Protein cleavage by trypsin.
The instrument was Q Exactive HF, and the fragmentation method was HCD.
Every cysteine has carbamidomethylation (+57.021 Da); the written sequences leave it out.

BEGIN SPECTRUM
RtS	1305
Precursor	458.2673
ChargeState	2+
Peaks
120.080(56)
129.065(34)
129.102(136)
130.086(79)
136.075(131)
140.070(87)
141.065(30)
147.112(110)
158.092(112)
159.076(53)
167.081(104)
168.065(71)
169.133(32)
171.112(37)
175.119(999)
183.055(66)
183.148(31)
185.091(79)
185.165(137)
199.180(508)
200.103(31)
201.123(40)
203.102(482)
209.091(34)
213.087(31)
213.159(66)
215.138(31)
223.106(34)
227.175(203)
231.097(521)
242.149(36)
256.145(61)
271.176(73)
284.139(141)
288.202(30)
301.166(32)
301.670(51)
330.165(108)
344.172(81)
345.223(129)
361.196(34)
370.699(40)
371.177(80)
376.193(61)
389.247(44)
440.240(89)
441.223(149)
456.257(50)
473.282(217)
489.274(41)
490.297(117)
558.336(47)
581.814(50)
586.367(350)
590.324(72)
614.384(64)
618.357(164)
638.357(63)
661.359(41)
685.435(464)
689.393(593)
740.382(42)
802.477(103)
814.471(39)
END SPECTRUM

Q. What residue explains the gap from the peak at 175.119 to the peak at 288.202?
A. Observed 113.083, residue mass 113.084, matched to leucine or isoleucine (L/I).

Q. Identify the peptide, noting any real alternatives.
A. TEVIQGIR
Confidence: almost certain

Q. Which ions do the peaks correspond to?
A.
y1-NH3: 158.092
int. GI: 171.112
y1: 175.119
int. VI-CO: 185.165
a2: 203.102
b2-H2O: 213.087
int. VI: 213.159
b2: 231.097
int. IQ: 242.149
y2-NH3: 271.176
y2: 288.202
b3: 330.165
y3: 345.223
y4-NH3: 456.257
y4: 473.282
y5: 586.367
y6: 685.435
y7: 814.471

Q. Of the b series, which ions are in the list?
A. b2 and b3.

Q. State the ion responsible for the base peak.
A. m/z: 175.119 | Ion: y1 | Description: the last residue (R), charge 1+

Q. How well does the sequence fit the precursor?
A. The calculated value is m/z 458.2665, and the resulting error is +1.7 ppm.